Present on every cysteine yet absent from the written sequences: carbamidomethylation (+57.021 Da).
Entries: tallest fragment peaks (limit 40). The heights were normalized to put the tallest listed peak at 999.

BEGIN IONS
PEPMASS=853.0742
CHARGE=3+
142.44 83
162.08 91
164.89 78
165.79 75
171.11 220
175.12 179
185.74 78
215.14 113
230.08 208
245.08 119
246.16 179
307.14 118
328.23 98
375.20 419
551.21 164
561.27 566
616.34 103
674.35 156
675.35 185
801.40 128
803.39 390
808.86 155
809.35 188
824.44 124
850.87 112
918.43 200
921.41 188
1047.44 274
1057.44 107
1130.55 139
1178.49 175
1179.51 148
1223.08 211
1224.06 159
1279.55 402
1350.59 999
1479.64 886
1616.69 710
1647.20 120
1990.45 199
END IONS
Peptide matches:
1) IGENSTLLIHEATMEDELADEAR [0.99]
PTMs: none
Calculated mass: 2556.2014 Da
Bonds covered: 13 of 22
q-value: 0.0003
Neutral mass: 2556.201 Da
Order taken from the database: I1-G2, E3-I9, M14-E15, A19-D20
Peak identities: 1350.59 = y12, 1479.64 = y13, 1616.69 = y14, 561.27 = y5, 375.20 = y3, 1279.55 = y11, 803.39 = y7, 171.11 = b2, 918.43 = y8, 246.16 = y2, 175.12 = y1, 1178.49 = y10, 674.35 = y6, 808.86 = y14 2+, 245.08 = internal ED, 215.14 = internal TL, 328.23 = internal TLL

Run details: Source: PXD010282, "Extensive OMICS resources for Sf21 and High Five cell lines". Organisms in this study: Spodoptera frugiperda and Trichoplusia ni. Sample details: strain: High Five; material: cells; extract: tryptic peptides, high pH reversed-phase prefractionated; method: MaxQuant Andromeda peak list, HCD FTMS. The proteins were cleaved with trypsin. Where isotope peaks gave a fragment's charge, it was converted to its singly charged m/z.